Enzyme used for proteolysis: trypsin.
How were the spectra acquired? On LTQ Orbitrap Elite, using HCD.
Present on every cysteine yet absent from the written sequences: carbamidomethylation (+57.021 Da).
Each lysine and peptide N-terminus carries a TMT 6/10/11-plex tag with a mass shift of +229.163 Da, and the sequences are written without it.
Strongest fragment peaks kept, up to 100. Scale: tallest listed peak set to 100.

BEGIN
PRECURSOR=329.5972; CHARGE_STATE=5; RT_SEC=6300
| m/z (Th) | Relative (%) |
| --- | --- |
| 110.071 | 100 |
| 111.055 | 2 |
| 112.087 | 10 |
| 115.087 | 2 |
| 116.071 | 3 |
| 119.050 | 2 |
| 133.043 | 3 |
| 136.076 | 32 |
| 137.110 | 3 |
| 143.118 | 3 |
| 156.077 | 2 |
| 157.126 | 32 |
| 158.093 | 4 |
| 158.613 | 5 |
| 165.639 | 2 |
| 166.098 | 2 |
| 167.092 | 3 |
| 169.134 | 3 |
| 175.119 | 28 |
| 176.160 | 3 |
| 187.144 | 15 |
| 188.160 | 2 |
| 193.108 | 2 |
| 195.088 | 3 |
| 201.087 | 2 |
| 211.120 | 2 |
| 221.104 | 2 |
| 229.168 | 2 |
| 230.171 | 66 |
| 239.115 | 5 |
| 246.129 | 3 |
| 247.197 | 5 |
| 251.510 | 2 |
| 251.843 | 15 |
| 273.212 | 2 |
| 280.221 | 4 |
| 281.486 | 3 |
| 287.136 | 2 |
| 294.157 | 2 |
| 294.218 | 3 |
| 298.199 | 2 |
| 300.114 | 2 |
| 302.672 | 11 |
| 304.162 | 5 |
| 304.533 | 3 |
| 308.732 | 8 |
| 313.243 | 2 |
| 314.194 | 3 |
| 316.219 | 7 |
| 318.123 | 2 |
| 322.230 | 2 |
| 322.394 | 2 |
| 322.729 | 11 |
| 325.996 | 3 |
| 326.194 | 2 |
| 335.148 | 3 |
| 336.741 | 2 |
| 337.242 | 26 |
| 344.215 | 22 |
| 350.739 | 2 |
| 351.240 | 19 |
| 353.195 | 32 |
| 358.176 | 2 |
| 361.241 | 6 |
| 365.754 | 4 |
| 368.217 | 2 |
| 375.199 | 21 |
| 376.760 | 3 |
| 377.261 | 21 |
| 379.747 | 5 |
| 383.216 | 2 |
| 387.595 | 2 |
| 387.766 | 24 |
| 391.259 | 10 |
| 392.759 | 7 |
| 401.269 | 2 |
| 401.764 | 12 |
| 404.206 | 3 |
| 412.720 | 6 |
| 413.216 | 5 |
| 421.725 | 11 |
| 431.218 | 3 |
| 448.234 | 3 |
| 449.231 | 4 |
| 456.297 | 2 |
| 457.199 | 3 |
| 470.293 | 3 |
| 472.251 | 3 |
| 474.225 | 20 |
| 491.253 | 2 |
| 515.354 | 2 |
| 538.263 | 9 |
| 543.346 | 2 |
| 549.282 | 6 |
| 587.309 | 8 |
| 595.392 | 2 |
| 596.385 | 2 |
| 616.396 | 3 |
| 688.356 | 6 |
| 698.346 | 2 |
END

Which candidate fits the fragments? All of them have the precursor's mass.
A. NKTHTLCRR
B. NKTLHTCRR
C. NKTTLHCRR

A fits best. Matched b and y ion counts: 12 for A, 9 for B and 9 for C.

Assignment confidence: firm
Fragment assignments: 110.071 imm H | 112.087 imm R-NH3 | 133.043 imm C(cam) | 158.093 y1-NH3+ | 175.119 y1+ | 211.120 int(TH-CO) | 221.104 int(TH-H2O) | 230.171 tag ion | 239.115 int(TH) | 246.129 y3++ | 281.486 y6+++ | 294.157 y4-NH3++ | 302.672 y4++ | 314.194 y2-NH3+ | 316.219 a1+ | 325.996 parent-H2O^5 | 326.194 parent-NH3^5 | 344.215 b1+ | 351.240 b2++ | 353.195 y5++ | 392.759 b3-H2O++ | 401.764 b3++ | 412.720 y6-H2O++ | 413.216 y6-NH3++ | 421.725 y6++ | 470.293 b4++ | 472.251 y7++ | 474.225 y3-NH3+ | 491.253 y3+ | 587.309 y4-NH3+ | 688.356 y5-NH3+